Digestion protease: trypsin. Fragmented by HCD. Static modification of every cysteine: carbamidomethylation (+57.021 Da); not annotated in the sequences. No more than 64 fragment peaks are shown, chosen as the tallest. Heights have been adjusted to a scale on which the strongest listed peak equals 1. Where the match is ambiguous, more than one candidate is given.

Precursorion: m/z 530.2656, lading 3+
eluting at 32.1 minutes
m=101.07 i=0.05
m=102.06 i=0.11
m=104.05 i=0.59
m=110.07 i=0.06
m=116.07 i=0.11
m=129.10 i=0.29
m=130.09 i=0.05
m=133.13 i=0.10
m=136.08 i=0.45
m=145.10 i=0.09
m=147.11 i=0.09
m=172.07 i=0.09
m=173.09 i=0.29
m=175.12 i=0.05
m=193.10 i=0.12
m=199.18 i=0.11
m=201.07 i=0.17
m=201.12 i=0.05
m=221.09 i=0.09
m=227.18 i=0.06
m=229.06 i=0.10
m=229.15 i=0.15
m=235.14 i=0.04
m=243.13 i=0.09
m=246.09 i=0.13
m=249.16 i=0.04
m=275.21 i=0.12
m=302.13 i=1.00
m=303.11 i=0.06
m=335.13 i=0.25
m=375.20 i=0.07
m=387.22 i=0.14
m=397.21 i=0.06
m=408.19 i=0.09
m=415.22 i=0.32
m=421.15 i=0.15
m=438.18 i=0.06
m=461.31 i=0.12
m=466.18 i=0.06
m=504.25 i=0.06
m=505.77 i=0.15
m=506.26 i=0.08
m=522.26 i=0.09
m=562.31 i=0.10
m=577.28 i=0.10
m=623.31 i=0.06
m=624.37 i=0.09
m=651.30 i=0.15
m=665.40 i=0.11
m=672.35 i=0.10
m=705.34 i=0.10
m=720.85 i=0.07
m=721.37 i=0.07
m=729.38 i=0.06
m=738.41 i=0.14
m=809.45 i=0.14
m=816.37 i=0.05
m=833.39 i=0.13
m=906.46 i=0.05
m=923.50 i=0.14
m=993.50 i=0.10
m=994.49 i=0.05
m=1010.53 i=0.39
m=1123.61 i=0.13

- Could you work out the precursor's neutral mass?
  It comes to 1587.775 Da, via (m/z − 1.00728) × 3.

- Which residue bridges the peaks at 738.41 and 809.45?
  Subtraction gives 71.04, which matches the residue mass of alanine (A) (71.04).

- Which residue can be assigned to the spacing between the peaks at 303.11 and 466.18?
  The two peaks differ by 163.07; this matches tyrosine (Y), residue mass 163.06.

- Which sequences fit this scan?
    MNGYISNANYSVKK 99%

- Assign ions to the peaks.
  104.05 (immonium M) | 129.10 (y1-H2O) | 130.09 (y1-NH3) | 136.08 (immonium Y) | 147.11 (y1) | 229.06 (b2-NH3) | 246.09 (b2) | 275.21 (y2) | 303.11 (b3) | 335.13 (internal NGY) | 438.18 (a4) | 461.31 (y4) | 466.18 (b4) | 505.77 (y9^2) | 562.31 (y10^2) | 624.37 (y5) | 672.35 (y12^2) | 720.85 (y13-NH3^2) | 729.38 (y13^2) | 738.41 (y6) | 809.45 (y7) | 906.46 (y8-NH3) | 923.50 (y8) | 993.50 (y9-NH3) | 1010.53 (y9) | 1123.61 (y10)

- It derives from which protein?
  DNA mismatch repair protein Mlh1 (MLH1, P40692), residues 242 to 255.

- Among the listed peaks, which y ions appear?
  y1, y2, y4, y5, y6, y7, y8, y9, y10, y12 and y13.